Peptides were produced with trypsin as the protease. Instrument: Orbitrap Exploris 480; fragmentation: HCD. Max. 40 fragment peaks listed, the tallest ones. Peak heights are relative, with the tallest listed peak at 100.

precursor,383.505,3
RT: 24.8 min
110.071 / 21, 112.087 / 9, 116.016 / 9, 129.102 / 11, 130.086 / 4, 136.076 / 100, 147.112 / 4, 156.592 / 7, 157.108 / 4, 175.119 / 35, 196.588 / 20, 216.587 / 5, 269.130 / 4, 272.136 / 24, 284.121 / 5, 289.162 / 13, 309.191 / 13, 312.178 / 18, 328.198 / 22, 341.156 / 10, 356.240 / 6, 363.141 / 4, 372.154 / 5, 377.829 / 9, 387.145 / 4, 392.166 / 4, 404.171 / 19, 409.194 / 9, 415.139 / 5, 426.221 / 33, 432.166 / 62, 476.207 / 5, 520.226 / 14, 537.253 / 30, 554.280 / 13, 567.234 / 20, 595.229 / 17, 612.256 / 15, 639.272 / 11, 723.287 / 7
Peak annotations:
175.119 → y1
312.178 → y2
156.592 → y2++
426.221 → y3
554.280 → y4
272.136 → b2
432.166 → b3
216.587 → b3++
595.229 → b4
723.287 → b5
157.108 → y1-H2O
409.194 → y3-NH3
537.253 → y4-NH3
269.130 → y4-NH3++
415.139 → b3-NH3
404.171 → a3
567.234 → a4
377.829 → precursor-NH3+++
110.071 → Imm-H
112.087 → Imm-R-NH3
136.076 → Imm-Y
First choice: RDC(cam)YQNHR
Match confidence: 99%
PTMs: carbamidomethylation on C3
Formula: C45H69N19O15S
Calculated monoisotopic mass: 1147.4941 Da
Bond coverage: 6 of 7
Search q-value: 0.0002
Observed mass: 1147.493 Da
Order taken from the database: R1-D2